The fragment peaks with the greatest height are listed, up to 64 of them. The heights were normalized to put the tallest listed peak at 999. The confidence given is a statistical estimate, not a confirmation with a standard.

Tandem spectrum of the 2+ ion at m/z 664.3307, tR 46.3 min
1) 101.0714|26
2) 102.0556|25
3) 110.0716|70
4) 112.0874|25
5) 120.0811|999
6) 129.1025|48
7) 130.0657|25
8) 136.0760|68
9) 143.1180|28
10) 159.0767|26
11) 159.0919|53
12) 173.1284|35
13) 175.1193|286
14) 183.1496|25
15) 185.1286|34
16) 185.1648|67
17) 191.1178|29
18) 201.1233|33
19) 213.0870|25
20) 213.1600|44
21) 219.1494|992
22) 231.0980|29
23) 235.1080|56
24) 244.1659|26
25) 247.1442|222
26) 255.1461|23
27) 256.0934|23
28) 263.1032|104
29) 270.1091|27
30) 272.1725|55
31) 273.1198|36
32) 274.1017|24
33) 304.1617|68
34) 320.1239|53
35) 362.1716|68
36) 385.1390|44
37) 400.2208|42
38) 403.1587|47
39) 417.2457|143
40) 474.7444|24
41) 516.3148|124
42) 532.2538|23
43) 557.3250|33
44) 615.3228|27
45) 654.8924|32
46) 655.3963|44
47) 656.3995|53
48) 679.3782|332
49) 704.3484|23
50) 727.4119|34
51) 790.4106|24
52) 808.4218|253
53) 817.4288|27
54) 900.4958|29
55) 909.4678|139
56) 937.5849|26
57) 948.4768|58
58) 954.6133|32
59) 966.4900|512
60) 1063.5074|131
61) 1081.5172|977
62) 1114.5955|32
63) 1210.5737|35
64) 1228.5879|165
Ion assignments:
y1: 175.1193
y2: 304.1617
y3: 417.2457
y4: 516.3148
y5: 679.3782
y6: 808.4218
y7: 909.4678
y8: 966.4900
y9: 1081.5172
y10: 1228.5879
b2: 247.1442
b3: 362.1716
y3-NH3: 400.2208
y6-H2O: 790.4106
y8-H2O: 948.4768
y8-H2O^2: 474.7444
y9-H2O: 1063.5074
y9-H2O^2: 532.2538
y10-H2O: 1210.5737
a2: 219.1494
internal-GT: 159.0767
internal-VL-CO: 185.1648
internal-TE-H2O: 213.0870
internal-VL: 213.1600
internal-TE: 231.0980
internal-FD-CO: 235.1080
internal-DGT-H2O: 256.0934
internal-FD: 263.1032
internal-DGT: 274.1017
internal-FDG: 320.1239
imm(E): 102.0556
imm(R-NH3): 112.0874
imm(F): 120.0811
imm(Y): 136.0760
Putative IDs:
- VFDGTEYVLER [0.99]
Modified residues: none
Calculated mass: 1326.6456 Da
Precursor error: +1.0 ppm
Intensity explained: 85%
Bonds covered: 10 of 10
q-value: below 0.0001
From protein: Succinyl-CoA:3-ketoacid-coenzyme A transferase subunit A (Succinyl CoA:3-oxoacid CoA-transferase) (OXCT A) (scoA, Q0RL13)
Taxon: Frankia alni
Order taken from the database: none

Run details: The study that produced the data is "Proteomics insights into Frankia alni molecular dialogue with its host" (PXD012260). Sampled organism(s): Frankia alni ACN14a. Conditions of this sample: strain: ACN14a. Proteolytic enzyme: trypsin. The mass spectrometer used for acquisition was Q Exactive.